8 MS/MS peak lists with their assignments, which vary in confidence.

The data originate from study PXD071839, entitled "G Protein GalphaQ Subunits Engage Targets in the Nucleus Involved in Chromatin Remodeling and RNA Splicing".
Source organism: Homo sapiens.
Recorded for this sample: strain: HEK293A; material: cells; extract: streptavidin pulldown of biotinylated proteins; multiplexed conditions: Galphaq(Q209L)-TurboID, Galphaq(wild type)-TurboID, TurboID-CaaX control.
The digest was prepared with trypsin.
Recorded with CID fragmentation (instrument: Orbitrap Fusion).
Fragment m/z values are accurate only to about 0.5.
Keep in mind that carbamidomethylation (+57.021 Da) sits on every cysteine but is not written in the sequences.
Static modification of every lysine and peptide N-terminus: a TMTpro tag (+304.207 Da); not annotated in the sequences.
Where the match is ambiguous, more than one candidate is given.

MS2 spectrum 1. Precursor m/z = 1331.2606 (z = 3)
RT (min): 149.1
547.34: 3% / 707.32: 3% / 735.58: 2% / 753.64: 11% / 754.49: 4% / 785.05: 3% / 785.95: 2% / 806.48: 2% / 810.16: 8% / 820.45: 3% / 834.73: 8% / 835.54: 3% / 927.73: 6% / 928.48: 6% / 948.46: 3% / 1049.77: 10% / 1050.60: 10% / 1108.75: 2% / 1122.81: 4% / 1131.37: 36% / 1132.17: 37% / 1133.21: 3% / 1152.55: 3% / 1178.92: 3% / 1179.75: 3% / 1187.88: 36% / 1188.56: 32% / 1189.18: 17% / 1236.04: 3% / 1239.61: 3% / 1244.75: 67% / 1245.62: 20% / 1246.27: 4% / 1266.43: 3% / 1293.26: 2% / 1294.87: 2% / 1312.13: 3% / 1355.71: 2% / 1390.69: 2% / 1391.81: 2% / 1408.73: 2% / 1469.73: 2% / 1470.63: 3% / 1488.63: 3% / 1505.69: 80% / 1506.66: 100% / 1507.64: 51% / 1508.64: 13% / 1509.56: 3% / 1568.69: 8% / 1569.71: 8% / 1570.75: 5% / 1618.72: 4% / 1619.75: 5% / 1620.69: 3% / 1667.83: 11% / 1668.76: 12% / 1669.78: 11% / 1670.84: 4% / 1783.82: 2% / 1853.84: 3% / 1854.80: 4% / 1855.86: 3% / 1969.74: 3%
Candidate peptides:
1. ALMDEEDMDDVVDADEYLIPQQGFFSS[Phospho]PSTSR (prob. 0.65)
2. ALMDEEDMDDVVDADEYLIPQQGFFS[Phospho]SPSTSR (prob. 0.15)
Peak assignments, assuming the first: 547.34 [y5], 735.58 [b4], 753.64 [y13 2+], 948.46 [y8], 1049.77 [b16 2+], 1108.75 [b7], 1131.37 [b17 2+], 1152.55 [y10], 1187.88 [b18 2+], 1239.61 [b8], 1390.69 [y12-H2O], 1408.73 [y12], 1469.73 [b10], 1488.63 [y13-NH3], 1505.69 [y13], 1568.69 [b11], 1569.71 [b11 iso1], 1618.72 [y14], 1667.83 [b12], 1668.76 [b12 iso1], 1853.84 [b14], 1854.80 [b14 iso1]

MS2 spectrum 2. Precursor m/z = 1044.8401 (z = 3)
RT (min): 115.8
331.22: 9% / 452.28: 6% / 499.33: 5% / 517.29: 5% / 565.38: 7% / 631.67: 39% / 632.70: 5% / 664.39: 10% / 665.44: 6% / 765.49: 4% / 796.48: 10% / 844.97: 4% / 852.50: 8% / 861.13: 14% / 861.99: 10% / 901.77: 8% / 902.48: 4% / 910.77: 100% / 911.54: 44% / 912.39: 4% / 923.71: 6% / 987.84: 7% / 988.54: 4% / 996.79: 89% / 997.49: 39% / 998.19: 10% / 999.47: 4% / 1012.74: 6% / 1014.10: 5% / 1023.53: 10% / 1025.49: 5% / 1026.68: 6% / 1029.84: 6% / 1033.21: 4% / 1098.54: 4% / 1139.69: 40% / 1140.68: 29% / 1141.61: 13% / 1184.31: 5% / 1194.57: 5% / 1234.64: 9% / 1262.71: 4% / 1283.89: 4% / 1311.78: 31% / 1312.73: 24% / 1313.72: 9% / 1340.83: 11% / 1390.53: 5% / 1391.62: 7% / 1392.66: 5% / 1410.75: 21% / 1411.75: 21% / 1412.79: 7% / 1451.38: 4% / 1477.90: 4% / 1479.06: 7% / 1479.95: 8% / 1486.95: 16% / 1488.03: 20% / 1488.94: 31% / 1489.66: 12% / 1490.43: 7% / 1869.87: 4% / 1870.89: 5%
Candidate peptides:
1. FLVTSATN[Deamidated]GDVPCSDTTGIQEDADRR with an M+2 precursor (prob. 0.90)
Peak assignments: 331.22 [y2], 452.28 [b1], 499.33 [y4-H2O], 517.29 [y4], 565.38 [b2], 631.67 [y11 2+], 664.39 [b3], 765.49 [b4], 852.50 [b5], 861.13 [y15 2+], 910.77 [y16 2+], 923.71 [b6], 996.79 [y18 2+], 1139.69 [b8], 1140.68 [b8 iso1], 1311.78 [b10], 1312.73 [b10 iso1], 1391.62 [b24-H2O 2+], 1410.75 [b11], 1411.75 [b11 iso1], 1489.66 [b12-H2O], 1869.87 [b15], 1870.89 [b15 iso1]

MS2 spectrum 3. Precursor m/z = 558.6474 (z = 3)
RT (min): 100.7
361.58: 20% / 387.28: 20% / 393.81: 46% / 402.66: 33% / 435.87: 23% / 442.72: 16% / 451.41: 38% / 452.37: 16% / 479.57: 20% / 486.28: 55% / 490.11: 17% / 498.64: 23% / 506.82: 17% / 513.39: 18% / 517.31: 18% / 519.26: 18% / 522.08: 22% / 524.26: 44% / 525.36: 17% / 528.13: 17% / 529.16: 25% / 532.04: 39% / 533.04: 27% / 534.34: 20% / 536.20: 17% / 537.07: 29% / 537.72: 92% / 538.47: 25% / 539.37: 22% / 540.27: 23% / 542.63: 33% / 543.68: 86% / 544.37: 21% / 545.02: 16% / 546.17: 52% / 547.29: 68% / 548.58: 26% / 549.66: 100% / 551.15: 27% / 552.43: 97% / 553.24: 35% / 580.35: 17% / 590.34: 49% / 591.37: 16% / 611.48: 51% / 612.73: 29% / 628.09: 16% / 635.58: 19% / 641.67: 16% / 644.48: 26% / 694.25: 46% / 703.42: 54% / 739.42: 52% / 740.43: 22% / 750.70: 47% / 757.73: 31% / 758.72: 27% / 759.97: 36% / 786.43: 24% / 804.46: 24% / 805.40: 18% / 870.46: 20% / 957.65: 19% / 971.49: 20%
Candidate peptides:
1. N[Deamidated]GLITMQSHVIR (prob. 0.95)
Peak assignments: 387.28 [y3], 435.87 [y7 2+], 486.28 [y8 2+], 524.26 [y4], 525.36 [y4 iso1], 542.63 [y9 2+], 590.34 [b3], 591.37 [b3 iso1], 611.48 [y5], 628.09 [y11 2+], 644.48 [b9 2+], 694.25 [b10 2+], 703.42 [b4], 739.42 [y6], 740.43 [y6 iso1], 750.70 [b11 2+], 786.43 [b5-H2O], 804.46 [b5], 870.46 [y7], 971.49 [y8]

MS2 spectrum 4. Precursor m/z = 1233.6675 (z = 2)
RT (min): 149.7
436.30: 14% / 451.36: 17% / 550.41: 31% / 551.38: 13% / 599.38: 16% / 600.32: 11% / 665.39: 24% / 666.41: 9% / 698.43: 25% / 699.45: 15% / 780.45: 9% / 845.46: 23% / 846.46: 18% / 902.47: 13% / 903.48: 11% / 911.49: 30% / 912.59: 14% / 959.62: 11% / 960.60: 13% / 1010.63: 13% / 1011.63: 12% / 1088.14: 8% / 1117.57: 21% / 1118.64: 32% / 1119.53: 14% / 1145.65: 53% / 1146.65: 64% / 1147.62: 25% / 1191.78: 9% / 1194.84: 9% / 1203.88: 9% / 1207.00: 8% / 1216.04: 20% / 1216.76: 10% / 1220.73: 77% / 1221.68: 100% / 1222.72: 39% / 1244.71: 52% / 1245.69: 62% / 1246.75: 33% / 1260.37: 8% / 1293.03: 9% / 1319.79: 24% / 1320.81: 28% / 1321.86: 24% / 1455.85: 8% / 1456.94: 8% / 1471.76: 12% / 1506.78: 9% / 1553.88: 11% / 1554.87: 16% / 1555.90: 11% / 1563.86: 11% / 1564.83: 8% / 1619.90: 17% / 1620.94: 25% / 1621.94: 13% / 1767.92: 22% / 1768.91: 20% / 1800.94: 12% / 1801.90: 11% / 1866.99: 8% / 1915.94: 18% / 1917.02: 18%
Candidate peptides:
1. MYVFGGWVPLVMDDVK with an M+2 precursor (prob. 0.99)
Peak assignments: 436.30 [b1], 451.36 [y1], 550.41 [y2], 551.38 [y2 iso1], 599.38 [b2], 665.39 [y3], 666.41 [y3 iso1], 698.43 [b3], 780.45 [y4], 845.46 [b4], 902.47 [b5], 911.49 [y5], 912.59 [y5 iso1], 959.62 [b6], 1010.63 [y6], 1117.57 [a7], 1145.65 [b7], 1220.73 [y8], 1244.71 [b8], 1319.79 [y9], 1553.88 [b11], 1619.90 [y12]

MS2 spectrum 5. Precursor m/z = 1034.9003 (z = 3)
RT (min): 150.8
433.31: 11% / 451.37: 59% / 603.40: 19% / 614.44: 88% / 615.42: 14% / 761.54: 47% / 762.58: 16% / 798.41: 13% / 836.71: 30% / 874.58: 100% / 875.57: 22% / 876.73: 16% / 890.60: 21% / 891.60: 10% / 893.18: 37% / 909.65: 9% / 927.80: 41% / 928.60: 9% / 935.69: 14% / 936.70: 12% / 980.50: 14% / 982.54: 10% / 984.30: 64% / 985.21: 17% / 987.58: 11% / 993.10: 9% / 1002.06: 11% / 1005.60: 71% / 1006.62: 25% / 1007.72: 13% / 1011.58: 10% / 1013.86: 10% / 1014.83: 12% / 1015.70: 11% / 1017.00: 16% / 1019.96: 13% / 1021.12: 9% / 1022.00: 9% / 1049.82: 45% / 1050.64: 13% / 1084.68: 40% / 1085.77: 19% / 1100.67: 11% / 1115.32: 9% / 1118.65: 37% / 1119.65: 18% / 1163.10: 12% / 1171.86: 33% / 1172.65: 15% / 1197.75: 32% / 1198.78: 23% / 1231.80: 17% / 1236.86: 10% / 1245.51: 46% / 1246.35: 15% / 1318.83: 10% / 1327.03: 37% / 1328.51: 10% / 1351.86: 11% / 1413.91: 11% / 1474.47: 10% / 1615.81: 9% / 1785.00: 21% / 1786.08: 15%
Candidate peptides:
1. QGLN[Deamidated]GVPILSEEELSLLDEFYK (prob. 0.90)
Peak assignments: 433.31 [b1], 451.37 [y1], 603.40 [b3], 614.44 [y2], 615.42 [y2 iso1], 761.54 [y3], 762.58 [y3 iso1], 836.71 [b13 2+], 874.58 [b6], 875.57 [b6 iso1], 890.60 [y4], 891.60 [y4 iso1], 893.18 [b14 2+], 927.80 [b15-H2O 2+], 984.30 [b16-H2O 2+], 987.58 [y5-H2O], 993.10 [b16 2+], 1005.60 [y5], 1006.62 [y5 iso1], 1049.82 [b17 2+], 1084.68 [b8], 1085.77 [b8 iso1], 1100.67 [y6-H2O], 1115.32 [y16 2+], 1118.65 [y6], 1119.65 [y6 iso1], 1171.86 [b19 2+], 1197.75 [b9], 1198.78 [b9 iso1], 1231.80 [y7], 1245.51 [b20 2+], 1318.83 [y8], 1327.03 [b21 2+], 1413.91 [b11], 1785.00 [b14], 1786.08 [b14 iso1]

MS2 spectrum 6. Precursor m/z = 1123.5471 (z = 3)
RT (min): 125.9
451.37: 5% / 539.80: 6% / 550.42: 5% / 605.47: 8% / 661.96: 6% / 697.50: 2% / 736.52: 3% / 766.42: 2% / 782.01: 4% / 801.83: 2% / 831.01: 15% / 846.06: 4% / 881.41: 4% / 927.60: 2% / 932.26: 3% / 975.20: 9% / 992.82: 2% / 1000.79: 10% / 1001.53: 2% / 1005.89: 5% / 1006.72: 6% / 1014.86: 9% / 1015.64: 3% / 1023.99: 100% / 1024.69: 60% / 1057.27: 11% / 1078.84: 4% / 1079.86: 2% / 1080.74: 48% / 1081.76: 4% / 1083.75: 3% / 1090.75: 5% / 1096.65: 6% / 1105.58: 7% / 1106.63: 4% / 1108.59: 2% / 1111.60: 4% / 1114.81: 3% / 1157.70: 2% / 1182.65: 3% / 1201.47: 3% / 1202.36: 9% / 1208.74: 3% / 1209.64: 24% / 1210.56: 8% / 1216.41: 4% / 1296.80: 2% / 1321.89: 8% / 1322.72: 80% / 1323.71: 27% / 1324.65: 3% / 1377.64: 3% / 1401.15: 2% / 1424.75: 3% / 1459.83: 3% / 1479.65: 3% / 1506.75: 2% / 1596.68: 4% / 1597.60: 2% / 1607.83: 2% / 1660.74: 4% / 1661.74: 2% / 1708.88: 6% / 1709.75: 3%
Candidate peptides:
1. DSGSDTASAIIPSTTPS[Phospho]VDSDDESVVK (prob. 0.40)
2. DSGSDTASAIIPSTTPSVDS[Phospho]DDESVVK (prob. 0.35)
3. DSGSDTASAIIPSTTPSVDSDDES[Phospho]VVK (prob. 0.20)
Peak assignments, assuming the first: 451.37 [y1], 550.42 [y2], 736.52 [y4], 766.42 [b5], 782.01 [y12-H3PO4 2+], 831.01 [y12 2+], 881.41 [y13 2+], 975.20 [y16-H3PO4 2+], 1014.86 [y16-H2O 2+], 1023.99 [y16 2+], 1080.74 [y17 2+], 1096.65 [b9], 1182.65 [y8], 1209.64 [b10], 1210.56 [b10 iso1], 1322.72 [b11], 1323.71 [b11 iso1], 1401.15 [b25-H2O 2+], 1459.83 [b26 2+], 1506.75 [b13], 1607.83 [b14], 1660.74 [y12], 1661.74 [y12 iso1], 1708.88 [b15], 1709.75 [b15 iso1]

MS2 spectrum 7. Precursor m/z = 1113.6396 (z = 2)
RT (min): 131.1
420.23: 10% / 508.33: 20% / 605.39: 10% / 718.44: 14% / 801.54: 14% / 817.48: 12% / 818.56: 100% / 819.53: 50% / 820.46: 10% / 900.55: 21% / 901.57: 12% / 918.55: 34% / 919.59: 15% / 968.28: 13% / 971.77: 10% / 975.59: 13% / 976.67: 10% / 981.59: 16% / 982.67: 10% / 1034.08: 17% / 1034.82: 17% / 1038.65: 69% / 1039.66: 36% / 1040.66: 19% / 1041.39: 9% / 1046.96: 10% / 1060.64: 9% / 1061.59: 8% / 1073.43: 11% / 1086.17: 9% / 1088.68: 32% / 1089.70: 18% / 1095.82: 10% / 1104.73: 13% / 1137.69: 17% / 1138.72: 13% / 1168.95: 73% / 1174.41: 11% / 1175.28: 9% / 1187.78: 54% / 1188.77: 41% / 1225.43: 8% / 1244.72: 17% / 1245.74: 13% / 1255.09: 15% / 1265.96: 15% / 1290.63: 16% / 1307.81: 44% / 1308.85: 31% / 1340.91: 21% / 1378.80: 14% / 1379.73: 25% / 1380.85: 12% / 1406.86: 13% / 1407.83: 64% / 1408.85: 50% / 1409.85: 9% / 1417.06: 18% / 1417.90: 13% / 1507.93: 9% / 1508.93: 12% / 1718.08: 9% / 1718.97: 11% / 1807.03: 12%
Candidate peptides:
1. DGQLTVGLVGYPNVGK with an M+1 precursor (prob. 0.99)
Peak assignments: 420.23 [b1], 508.33 [y2], 605.39 [b3], 718.44 [b4], 801.54 [y5-NH3 or b5-H2O], 818.56 [y5], 900.55 [b6-H2O], 918.55 [b6], 919.59 [b6 iso1], 975.59 [b7], 981.59 [y6], 982.67 [y6 iso1], 1038.65 [y7], 1039.66 [y7 iso1], 1060.64 [a8], 1088.68 [b8], 1089.70 [b8 iso1], 1137.69 [y8], 1138.72 [y8 iso1], 1187.78 [b9], 1188.77 [b9 iso1], 1244.72 [b10], 1245.74 [b10 iso1], 1307.81 [y10], 1308.85 [y10 iso1], 1406.86 [y11], 1407.83 [b11], 1408.85 [b11 iso1], 1507.93 [y12], 1718.08 [b14], 1718.97 [b14 iso1]

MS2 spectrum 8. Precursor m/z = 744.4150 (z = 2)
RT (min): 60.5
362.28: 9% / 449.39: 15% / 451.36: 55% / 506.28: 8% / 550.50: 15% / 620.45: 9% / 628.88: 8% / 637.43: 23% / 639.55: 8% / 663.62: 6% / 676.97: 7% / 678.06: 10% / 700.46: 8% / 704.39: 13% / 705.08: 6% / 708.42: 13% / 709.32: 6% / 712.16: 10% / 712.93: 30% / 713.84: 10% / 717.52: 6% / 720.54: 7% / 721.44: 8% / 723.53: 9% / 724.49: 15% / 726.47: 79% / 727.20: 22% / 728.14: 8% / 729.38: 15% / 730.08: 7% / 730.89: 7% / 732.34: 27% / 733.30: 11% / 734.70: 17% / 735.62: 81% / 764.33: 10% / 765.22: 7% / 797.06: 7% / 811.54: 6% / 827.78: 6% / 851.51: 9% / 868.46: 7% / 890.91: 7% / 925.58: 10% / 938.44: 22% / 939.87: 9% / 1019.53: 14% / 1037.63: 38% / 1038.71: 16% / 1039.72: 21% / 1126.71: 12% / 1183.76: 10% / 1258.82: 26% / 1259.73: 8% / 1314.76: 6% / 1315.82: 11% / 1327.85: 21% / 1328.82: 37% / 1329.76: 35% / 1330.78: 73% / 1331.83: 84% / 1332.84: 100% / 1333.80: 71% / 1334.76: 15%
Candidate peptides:
1. GSGGGGSSSVK (prob. 0.99)
Peak assignments: 362.28 [b1], 449.39 [b2], 451.36 [y1], 506.28 [b3], 550.50 [y2], 620.45 [b5], 637.43 [y3], 724.49 [y4], 735.62 [p-H2O 2+], 764.33 [b7], 811.54 [y5], 851.51 [b8], 868.46 [y6], 925.58 [y7], 938.44 [b9], 1019.53 [b10-H2O], 1037.63 [b10], 1038.71 [b10 iso1], 1039.72 [y9], 1126.71 [y10]